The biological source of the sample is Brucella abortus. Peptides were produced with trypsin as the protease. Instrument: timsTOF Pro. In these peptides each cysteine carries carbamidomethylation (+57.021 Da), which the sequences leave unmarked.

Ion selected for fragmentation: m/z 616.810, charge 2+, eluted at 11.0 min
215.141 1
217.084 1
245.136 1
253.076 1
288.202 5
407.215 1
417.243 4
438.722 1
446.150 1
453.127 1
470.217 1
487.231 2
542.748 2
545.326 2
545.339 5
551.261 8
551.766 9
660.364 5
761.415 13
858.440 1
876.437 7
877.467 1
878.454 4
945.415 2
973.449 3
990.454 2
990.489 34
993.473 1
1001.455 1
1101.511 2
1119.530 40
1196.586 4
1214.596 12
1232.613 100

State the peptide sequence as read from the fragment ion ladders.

The precursor has m/z 616.810 and charge 2+, which gives a neutral mass of 1231.605 Da.

y series, C-terminal end first, starting from the mass of water plus a proton (19.018):
y2 288.202: +269.184 = maybe L/I + R; order not shown
y3 417.243: +129.041 = E
y4 545.339: +128.096 = K
y5 660.364: +115.025 = D
y6 761.415: +101.051 = T
y7 876.437: +115.022 = D
y8 990.489: +114.052 = N
y9 1119.530: +129.041 = E
Going from the last y ion to the whole peptide (MH+): 113.08 = L/I

So far the sequence reads LENDTDKE{269.184}, with masses in place of the unread parts. Leu and Ile weigh the same, so both are written L.

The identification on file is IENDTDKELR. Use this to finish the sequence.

LR weighs 269.185, for the gap of 269.184.
The peptide's calculated mass is 1231.604 Da.

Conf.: 0.99
Labelled peaks: 288.20 y2; 417.24 y3; 545.34 y4; 660.36 y5; 761.42 y6; 876.44 y7; 438.72 y7^2+; 990.49 y8; 1119.53 y9; 945.42 b8; 858.44 y7-H2O; 973.45 y8-NH3; 487.23 y8-NH3^2+; 1101.51 y9-H2O; 551.26 y9-H2O^2+; 215.14 a2; 1232.61 precursor; 446.15 internal NDTD; 551.77 y9-H2O^2+ M+1